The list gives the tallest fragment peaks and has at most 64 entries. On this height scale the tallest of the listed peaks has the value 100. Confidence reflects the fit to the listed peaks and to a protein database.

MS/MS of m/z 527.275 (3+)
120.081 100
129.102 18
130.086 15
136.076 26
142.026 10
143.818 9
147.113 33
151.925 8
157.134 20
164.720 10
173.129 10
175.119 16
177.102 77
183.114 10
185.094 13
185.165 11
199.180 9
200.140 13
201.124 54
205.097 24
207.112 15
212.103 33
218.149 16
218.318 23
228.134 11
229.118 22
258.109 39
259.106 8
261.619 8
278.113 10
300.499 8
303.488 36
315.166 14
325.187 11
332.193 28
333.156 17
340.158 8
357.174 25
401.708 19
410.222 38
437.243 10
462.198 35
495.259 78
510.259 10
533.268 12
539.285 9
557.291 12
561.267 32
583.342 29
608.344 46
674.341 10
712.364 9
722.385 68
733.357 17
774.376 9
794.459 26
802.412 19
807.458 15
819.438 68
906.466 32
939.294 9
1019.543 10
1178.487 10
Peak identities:
147.113 y_1
218.149 y_2
332.193 y_3
495.259 y_4
608.344 y_5
722.385 y_6
819.438 y_7
410.222 y_7^2
906.466 y_8
1019.543 y_9
205.097 b_2
333.156 b_3
462.198 b_4
561.267 b_5
129.102 y_1-H2O
130.086 y_1-NH3
200.140 y_2-H2O
201.124 y_2-NH3
315.166 y_3-NH3
802.412 y_7-NH3
401.708 y_7-NH3^2
177.102 a_2
533.268 a_5
185.094 internal SP
212.103 internal PN
228.134 internal NI
229.118 internal EV
258.109 internal QE
278.113 internal YN
325.187 internal PNI
357.174 internal QEV
120.081 immonium F
136.076 immonium Y
Proposed peptides: {"GFQEVISPNIYNAK": "very high"}
PTMs: none | Calculated monoisotopic mass: 1578.8042 Da | Matched intensity: 73% | Bond coverage: 12 of 13 | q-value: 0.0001 | Source protein: threonine--tRNA ligase (ThrRS, Q8MRL7) | Species: Drosophila melanogaster | Observed mass: 1578.803 Da

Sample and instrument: Sample: Drosophila melanogaster. Experimental condition: material: cultured cells; medium: Schneider's Drosophila medium; time: 48 h. Cleavage enzyme: trypsin. MS/MS on Q Exactive HF, fragmentation by HCD.